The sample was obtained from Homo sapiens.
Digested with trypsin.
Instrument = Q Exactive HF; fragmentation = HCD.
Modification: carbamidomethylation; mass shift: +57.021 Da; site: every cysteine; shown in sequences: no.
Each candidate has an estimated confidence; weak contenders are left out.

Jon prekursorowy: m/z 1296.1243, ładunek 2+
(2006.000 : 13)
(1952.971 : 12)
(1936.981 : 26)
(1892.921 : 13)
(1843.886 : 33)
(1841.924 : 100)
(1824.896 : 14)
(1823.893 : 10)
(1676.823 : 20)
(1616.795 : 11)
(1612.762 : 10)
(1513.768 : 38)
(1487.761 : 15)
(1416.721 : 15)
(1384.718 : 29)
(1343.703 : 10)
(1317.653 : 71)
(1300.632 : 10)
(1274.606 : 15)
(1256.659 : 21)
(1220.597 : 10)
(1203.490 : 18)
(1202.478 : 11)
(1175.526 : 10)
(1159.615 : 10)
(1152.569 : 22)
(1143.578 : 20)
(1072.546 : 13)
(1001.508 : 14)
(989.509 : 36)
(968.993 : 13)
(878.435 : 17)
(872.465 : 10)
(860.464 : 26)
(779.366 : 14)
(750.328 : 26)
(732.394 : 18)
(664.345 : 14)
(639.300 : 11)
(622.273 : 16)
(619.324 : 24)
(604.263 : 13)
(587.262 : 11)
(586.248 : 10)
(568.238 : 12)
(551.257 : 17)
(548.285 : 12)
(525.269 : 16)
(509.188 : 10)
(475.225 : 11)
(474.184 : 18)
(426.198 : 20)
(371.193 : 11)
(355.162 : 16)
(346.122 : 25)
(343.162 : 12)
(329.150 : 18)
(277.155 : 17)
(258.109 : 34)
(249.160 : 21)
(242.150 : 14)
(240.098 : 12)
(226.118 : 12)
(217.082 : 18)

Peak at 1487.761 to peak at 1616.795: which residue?
The difference is 129.034, which corresponds to glutamate (E), residue mass 129.043.

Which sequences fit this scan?
LYSEEQPQEAVPHLEAALQEYF
How sure: 0.99
Competing matches: none close

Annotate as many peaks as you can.
m/z 1841.924: y16
m/z 1317.653: y11
m/z 750.328: b6
m/z 619.324: int PHLEAA
m/z 249.160: a2
m/z 426.198: int PQEA
m/z 329.150: y2
m/z 474.184: int SEEQ
m/z 277.155: b2
m/z 525.269: int PQEAV
m/z 622.273: b5
m/z 355.162: int EQP
m/z 1274.606: b11
m/z 1416.721: y12
m/z 1487.761: y13
m/z 1824.896: y16-NH3
m/z 2006.000: b18
m/z 604.263: b5-H2O
m/z 1892.921: b17
m/z 568.238: y4-H2O
m/z 1952.971: y17-NH3
m/z 548.285: int PHLEA
m/z 475.225: b4-H2O
m/z 371.193: int LQE
m/z 1616.795: y14
m/z 586.248: y4
m/z 1175.526: b10
m/z 1823.893: y16-H2O
m/z 1220.597: y10
m/z 1300.632: y11-NH3
m/z 509.188: int YSEE